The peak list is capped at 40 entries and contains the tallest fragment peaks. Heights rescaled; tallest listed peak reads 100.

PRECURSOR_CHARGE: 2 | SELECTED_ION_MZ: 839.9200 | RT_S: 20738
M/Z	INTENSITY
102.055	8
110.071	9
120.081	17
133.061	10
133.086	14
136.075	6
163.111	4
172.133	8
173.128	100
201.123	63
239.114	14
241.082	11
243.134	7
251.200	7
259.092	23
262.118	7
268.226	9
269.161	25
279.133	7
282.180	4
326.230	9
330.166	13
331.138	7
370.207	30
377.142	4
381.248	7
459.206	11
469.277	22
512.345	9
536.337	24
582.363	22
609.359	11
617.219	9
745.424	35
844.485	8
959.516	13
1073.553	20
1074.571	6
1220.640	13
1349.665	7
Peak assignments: {"269.161": "y2 +HL", "370.207": "y3 +T", "469.277": "y4 +V", "582.363": "y5 +L", "745.424": "y6 +Y", "844.485": "y7 +V", "959.516": "y8 +D", "1073.553": "y9 +N", "1220.640": "y10 +F", "1349.665": "y11 +E", "201.123": "b2 +SL", "330.166": "b3 +E", "459.206": "b4 +E", "173.128": "a2", "239.114": "internal TH", "241.082": "internal EE-H2O", "243.134": "internal LE", "259.092": "internal EE", "262.118": "internal FN", "377.142": "internal FND", "102.055": "imm E", "110.071": "imm H", "120.081": "imm F", "136.075": "imm Y"}
Ranked matches:
#1 SLEEFNDVYLVTHL (prob. 0.99)
Mods: none; Molecular formula: C77H115N17O25; Theoretical neutral mass: 1677.8250 Da; Matched intensity: 77%; Bond coverage: 11 of 13; Source protein: Mitogen-activated protein kinase 14 (MAPK14, Q16539); Protein's organism: Homo sapiens; Neutral mass: 1677.825 Da

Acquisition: Sample organism: Homo sapiens. Conditions of this sample: extract: multidrug inhibitor bead kinase enrichment; method: 2 m monolithic silica-C18 column, Q Exactive. The method of fragmentation was HCD.